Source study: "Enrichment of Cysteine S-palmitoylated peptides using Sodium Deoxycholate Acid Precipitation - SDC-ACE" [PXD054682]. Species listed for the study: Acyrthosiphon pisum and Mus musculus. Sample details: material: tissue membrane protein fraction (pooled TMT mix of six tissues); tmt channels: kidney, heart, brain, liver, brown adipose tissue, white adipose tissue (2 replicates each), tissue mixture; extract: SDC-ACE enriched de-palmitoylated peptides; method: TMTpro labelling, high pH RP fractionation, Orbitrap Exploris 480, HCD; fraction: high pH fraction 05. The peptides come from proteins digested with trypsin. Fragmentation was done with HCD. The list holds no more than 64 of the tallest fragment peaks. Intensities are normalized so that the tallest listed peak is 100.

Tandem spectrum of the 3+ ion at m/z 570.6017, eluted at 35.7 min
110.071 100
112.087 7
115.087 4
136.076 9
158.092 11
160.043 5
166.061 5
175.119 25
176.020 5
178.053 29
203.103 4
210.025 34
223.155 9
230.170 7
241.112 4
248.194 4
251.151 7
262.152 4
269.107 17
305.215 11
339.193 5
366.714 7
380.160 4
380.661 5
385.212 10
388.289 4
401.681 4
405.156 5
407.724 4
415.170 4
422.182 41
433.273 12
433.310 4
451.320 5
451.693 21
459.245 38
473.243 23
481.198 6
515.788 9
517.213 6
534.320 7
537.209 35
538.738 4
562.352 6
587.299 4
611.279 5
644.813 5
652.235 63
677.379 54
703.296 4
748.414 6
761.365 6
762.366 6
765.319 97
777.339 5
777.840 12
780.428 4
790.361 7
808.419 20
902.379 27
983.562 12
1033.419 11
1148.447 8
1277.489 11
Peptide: (tmtpro)-KEDMHLDDC(cam)SR - 85% / K(tmtpro)EDMHLDDC(cam)SR - 10%
Molecular formula: C62[13C]7H113N19[15N]2O25S2
Precursor error: -0.0 ppm
Bonds covered: 10 of 10
Taxon: Mus musculus
Neutral mass: 1708.783 Da
Residues the ladder does not order: none
Peak assignments under the best match: 110.071 is Imm-H | 112.087 is Imm-R-NH3 | 158.092 is y1-NH3 | 175.119 is y1 | 223.155 is internal HL-CO | 251.151 is internal HL | 262.152 is y2 | 269.107 is y4(2+) | 305.215 is tag ion | 339.193 is b3(2+) | 405.156 is y3-NH3 | 422.182 is y3 | 433.310 is b1 | 451.693 is y7(2+) | 473.243 is b5(2+) | 517.213 is y8(2+) | 537.209 is y4 | 562.352 is b2 | 587.299 is b7(2+) | 644.813 is b8(2+) | 652.235 is y5 | 677.379 is b3 | 765.319 is y6 | 780.428 is a4 | 808.419 is b4 | 902.379 is y7 | 1033.419 is y8 | 1148.447 is y9 | 1277.489 is y10